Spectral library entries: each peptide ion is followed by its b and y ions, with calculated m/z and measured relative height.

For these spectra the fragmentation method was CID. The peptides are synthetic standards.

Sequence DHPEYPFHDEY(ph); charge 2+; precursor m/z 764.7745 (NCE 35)
253.093 34 b2
262.048 2 y1
350.146 1 b3
391.090 6 y2
443.690 1 b7++
479.188 9 b4
506.117 10 y3
512.220 2 b8++
525.684 2 y7++
569.733 3 b9++
590.205 1 y8++
634.254 38 b10++
638.732 22 y9++
642.252 29 b5
643.176 20 y4
707.261 62 y10++
739.305 10 b6
790.244 2 y5
886.373 11 b7
887.297 46 y6
1023.432 12 b8
1050.360 14 y7
1138.459 13 b9
1179.403 4 y8
1276.456 100 y9

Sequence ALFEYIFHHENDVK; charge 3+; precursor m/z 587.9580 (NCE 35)
185.128 2 b2
246.181 12 y2
332.197 1 b3
461.239 1 b4
513.244 3 y8++
569.786 2 y9++
651.317 15 y10++
715.839 17 y11++
758.846 83 b12++
789.373 100 y12++
808.381 3 b13++
845.915 1 y13++

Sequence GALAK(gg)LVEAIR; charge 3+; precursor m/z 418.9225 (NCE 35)
129.066 2 b2
175.119 8 y1
242.150 10 b3
244.645 6 y4++
278.166 1 b5++
288.203 9 y2
294.179 25 y5++
313.187 15 b4
334.708 11 b6++
350.721 8 y6++
359.240 26 y3
384.242 84 b7++
448.764 14 b8++
471.790 20 y7++
484.282 8 b9++
488.283 100 y4
507.309 41 y8++
540.824 4 b10++
555.325 8 b5
563.851 47 y9++
587.351 12 y5
599.369 2 y10++
668.409 17 b6
700.435 2 y6
767.477 6 b7

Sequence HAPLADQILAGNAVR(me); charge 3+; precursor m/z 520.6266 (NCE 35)
189.135 5 y1
288.203 8 y2
301.174 1 y6++
357.716 15 y7++
359.240 4 y3
367.185 4 b7++
414.259 7 y8++
419.240 6 b4
423.727 33 b8++
473.283 10 y4
478.288 2 y9++
480.269 100 b9++
490.277 2 b5
515.788 1 b10++
530.305 67 y5
535.801 2 y10++
544.298 12 b11++
601.342 36 y6
605.304 2 b6
627.862 1 y12++
636.838 22 b13++
676.388 2 y13++
686.373 21 b14++
714.426 21 y7
733.363 9 b7
827.510 3 y8
846.447 12 b8
959.531 1 b9

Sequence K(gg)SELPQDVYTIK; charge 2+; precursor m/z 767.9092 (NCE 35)
260.197 1 y2
330.177 7 b2
361.245 4 y3
399.211 2 b6++
459.220 9 b3
482.261 2 y8++
506.259 3 b8++
524.308 11 y4
538.803 1 y9++
572.304 44 b4
587.791 1 b9++
603.324 2 y10++
623.376 13 y5
638.314 3 b10++
646.840 8 y11++
669.357 2 b5
694.856 3 b11++
738.403 7 y6
797.415 3 b6
866.462 2 y7
912.442 8 b7
963.515 100 y8
1011.511 10 b8
1076.599 21 y9
1174.574 8 b9
1205.641 16 y10
1275.622 4 b10
1292.673 5 y11
1388.706 7 b11

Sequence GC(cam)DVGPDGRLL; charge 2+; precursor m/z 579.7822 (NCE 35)
218.059 5 b2
245.186 3 y2
333.086 22 b3
335.698 2 y6++
401.287 2 y3
413.743 2 y8++
432.155 22 b4
458.309 14 y4
471.256 5 y9++
489.176 16 b5
514.235 36 b10++
551.271 3 y10++
670.388 35 y6
701.256 5 b7
727.410 100 y7
758.277 2 b8
826.478 15 y8
914.378 9 b9
941.505 14 y9
1027.463 3 b10

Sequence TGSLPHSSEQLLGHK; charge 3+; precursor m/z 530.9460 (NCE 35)
159.076 3 b2
227.642 7 y4++
246.108 5 b3
341.193 12 y3
348.214 1 y6++
359.193 3 b4
384.188 1 b8++
412.735 2 y7++
448.709 1 b9++
454.277 6 y4
456.245 2 b5
499.767 6 y9++
512.738 8 b10++
567.361 4 y5
568.296 10 y10++
569.280 5 b11++
616.823 100 y11++
673.365 21 y12++
695.420 4 y6
716.881 72 y13++
722.863 2 b14++
745.392 28 y14++
896.411 2 b9
998.527 2 y9

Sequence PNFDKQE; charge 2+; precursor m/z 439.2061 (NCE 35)
148.060 10 y1
212.103 60 b2
260.124 2 y4++
276.119 16 y2
359.171 26 b3
365.680 15 b6++
390.680 6 y6++
404.214 26 y3
474.198 21 b4
519.241 35 y4
602.293 37 b5
666.309 100 y5
730.352 16 b6
780.352 39 y6

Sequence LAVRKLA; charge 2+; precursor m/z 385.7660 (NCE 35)
185.128 14 b2
203.139 8 y2
284.197 3 b3
293.705 20 y5++
329.224 27 y6++
331.234 3 y3
341.242 100 b6++
440.298 4 b4
487.335 7 y4
568.393 28 b5
586.404 36 y5
657.441 11 y6
681.477 3 b6

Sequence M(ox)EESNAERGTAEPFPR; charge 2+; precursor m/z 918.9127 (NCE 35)
516.293 100 y4
716.373 71 y6
780.874 57 y14++
874.442 29 y8
1321.532 71 b12

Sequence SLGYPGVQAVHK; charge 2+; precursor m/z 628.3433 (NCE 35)
201.123 3 b2
258.145 11 b3
284.172 2 y2
418.243 11 y8++
421.208 11 b4
454.277 2 y4
499.775 4 y9++
518.261 2 b5
528.285 13 y10++
582.336 4 y5
584.827 3 y11++
674.351 2 b7
681.404 1 y6
738.426 4 y7
802.409 1 b8
835.478 100 y8
972.515 4 b10
1055.563 5 y10
1109.574 3 b11

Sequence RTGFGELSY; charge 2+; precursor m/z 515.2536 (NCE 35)
182.081 42 y1
258.156 2 b2
269.113 64 y2
315.178 1 b3
381.201 6 b7++
382.197 19 y3
424.717 60 b8++
462.246 6 b4
519.267 1 b5
568.261 4 y5
648.310 33 b6
761.394 97 b7
772.351 2 y7
848.426 100 b8